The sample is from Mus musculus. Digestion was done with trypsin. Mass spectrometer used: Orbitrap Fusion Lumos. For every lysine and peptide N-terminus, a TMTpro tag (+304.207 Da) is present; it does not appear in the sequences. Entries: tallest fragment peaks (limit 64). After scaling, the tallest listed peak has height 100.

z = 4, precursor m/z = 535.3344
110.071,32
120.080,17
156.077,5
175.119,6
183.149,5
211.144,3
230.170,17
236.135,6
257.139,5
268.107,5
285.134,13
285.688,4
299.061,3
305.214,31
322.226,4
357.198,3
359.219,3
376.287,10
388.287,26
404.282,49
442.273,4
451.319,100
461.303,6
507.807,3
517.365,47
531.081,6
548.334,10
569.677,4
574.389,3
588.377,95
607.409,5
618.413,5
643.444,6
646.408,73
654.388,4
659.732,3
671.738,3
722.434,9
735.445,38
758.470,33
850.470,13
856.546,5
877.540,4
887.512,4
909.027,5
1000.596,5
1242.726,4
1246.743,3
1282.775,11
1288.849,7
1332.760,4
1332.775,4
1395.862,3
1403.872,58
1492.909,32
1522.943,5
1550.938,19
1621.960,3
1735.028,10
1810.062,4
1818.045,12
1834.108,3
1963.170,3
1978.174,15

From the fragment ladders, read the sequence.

Taking the precursor at m/z 535.3344 with its charge of 4+, we get a neutral mass of 2137.308 Da.

y ladder as read from the C-terminus, with water plus a proton (19.018) as the base:
y1 451.319: +432.301 = K(+304.21)
y2 588.377: +137.058 = H
y3 735.445: +147.068 = F
y4 850.470: +115.025 = D
y5 1282.775: +432.305 = K(+304.21)
y6 1395.862: +113.087 = L/I
y7 1492.909: +97.047 = P
y8 1621.960: +129.051 = E
y9 1735.028: +113.068 = L/I
Subtracting the last y ion from MH+: 403.29 = V with the terminal +304.21

b ladder (N-terminus first), start = proton (1.007):
b1 404.282: +403.275 = V with the terminal +304.21
b2 517.365: +113.083 = L/I
b3 646.408: +129.043 = E
b5 856.546: +210.138 = a gap that fits L/I + P (order open)
b6 1288.849: +432.303 = K(+304.21)
b7 1403.872: +115.023 = D
b8 1550.938: +147.066 = F
From the final b ion to the whole peptide (MH+ minus water): 569.37 = a gap that fits H + K(+304.21) (order open)

The peptide assignment is VIEPLKDFHK, for which the calculated mass is 2137.308 Da. The masses do not tell L from I, so that choice is not read from the ladders.

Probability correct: 99%
Assignments: y1 = 451.319; y2 = 588.377; y3 = 735.445; y4 = 850.470; y5 = 1282.775; y6 = 1395.862; y7 = 1492.909; y8 = 1621.960; y9 = 1735.028; b1 = 404.282; b2 = 517.365; b3 = 646.408; b5 = 856.546; b6 = 1288.849; b7 = 1403.872; b8 = 1550.938; a1 = 376.287; a3 = 618.413; a8 = 1522.943; precursor-NH3⁴⁺ = 531.081; internal-PL-CO = 183.149; internal-PL = 211.144; internal-FH-CO = 257.139; internal-FH = 285.134; internal-KD = 548.334; internal-PLK = 643.444; internal-PLKD = 758.470; Imm-H = 110.071; Imm-F = 120.080; tag ion = 305.214